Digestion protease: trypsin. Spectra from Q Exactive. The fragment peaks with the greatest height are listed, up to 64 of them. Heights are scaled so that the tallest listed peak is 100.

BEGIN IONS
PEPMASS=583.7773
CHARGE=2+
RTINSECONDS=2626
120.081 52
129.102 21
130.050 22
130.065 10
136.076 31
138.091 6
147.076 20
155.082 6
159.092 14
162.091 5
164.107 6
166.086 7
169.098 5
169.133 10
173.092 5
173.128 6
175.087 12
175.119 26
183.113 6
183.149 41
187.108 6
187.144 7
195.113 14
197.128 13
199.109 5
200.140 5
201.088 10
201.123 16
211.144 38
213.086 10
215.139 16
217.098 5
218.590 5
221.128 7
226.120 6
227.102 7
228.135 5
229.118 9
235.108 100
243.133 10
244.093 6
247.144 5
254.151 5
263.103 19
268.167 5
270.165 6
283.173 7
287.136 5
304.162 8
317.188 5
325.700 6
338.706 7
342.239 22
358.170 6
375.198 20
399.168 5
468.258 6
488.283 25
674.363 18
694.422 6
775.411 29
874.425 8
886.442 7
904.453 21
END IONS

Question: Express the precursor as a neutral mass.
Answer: 1165.540 Da, obtained as 2 × (m/z − 1.00728).

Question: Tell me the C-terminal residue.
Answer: Arginine (R)

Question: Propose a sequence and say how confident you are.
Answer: DFETWLAER [almost certain, 99%]

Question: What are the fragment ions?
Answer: 175.119 y1, 304.162 y2, 375.198 y3, 488.283 y4, 674.363 y5, 775.411 y6, 904.453 y7, 263.103 b2, 287.136 y2-NH3, 358.170 y3-NH3, 886.442 y7-H2O, 235.108 a2, 173.092 int(AE-CO), 201.088 int(AE), 120.081 imm F, 159.092 imm W

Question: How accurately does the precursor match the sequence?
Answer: m/z calculated: 583.7775. Resulting error: -0.3 ppm.

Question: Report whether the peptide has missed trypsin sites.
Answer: Missed sites: 0.

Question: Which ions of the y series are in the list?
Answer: y1, y2, y3, y4, y5, y6 and y7.